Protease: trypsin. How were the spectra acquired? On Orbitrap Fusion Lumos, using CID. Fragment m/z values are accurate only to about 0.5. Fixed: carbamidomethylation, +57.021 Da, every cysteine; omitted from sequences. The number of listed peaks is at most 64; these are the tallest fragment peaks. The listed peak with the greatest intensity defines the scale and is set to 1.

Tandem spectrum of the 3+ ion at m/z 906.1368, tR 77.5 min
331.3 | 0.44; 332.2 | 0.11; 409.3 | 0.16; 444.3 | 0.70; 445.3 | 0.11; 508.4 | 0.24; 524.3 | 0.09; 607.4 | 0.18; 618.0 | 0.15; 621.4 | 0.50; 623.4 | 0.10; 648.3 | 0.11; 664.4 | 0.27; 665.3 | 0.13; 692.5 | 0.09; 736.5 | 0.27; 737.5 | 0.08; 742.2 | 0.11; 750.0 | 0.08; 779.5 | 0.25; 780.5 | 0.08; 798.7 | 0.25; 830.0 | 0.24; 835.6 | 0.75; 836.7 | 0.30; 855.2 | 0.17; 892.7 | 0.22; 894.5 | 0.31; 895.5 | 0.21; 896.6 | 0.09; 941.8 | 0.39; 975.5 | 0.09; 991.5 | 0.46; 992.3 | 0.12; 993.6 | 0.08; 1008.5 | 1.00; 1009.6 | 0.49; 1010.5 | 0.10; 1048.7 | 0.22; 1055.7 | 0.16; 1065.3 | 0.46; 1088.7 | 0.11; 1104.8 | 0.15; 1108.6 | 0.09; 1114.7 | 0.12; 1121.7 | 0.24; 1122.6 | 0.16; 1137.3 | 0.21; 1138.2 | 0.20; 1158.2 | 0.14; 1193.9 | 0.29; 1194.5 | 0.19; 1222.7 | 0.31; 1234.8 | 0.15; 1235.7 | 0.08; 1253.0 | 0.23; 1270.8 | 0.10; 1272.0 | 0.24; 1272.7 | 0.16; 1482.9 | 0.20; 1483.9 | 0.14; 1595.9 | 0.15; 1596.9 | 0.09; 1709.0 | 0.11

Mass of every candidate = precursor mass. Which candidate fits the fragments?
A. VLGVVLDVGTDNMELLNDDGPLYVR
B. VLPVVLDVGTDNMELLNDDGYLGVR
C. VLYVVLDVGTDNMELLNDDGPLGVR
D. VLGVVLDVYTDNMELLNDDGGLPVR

Pick B, VLPVVLDVGTDNMELLNDDGYLGVR.

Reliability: 0.99
Fragment annotation:
331.3,y_3
444.3,y_4
607.4,y_5
664.4,y_6
779.5,y_7
894.5,y_8
1008.5,y_9
1121.7,y_10
1234.8,y_11
618.0,y_11^2+
941.8,y_17^2+
991.5,y_18^2+
1048.7,y_19^2+
1253.0,y_23^2+
409.3,b_4
508.4,b_5
621.4,b_6
736.5,b_7
835.6,b_8
892.7,b_9
993.6,b_10
1108.6,b_11
1482.9,b_14
742.2,b_14^2+
1595.9,b_15
798.7,b_15^2+
1709.0,b_16
855.2,b_16^2+
1055.7,b_20^2+
1137.3,b_21^2+
1193.9,b_22^2+
1272.0,b_24^2+
445.3,y_4 13C
665.3,y_6 13C
737.5,b_7 13C
780.5,y_7 13C
836.7,b_8 13C
895.5,y_8 13C
1009.6,y_9 13C
1122.6,y_10 13C
1235.7,y_11 13C
1483.9,b_14 13C
1596.9,b_15 13C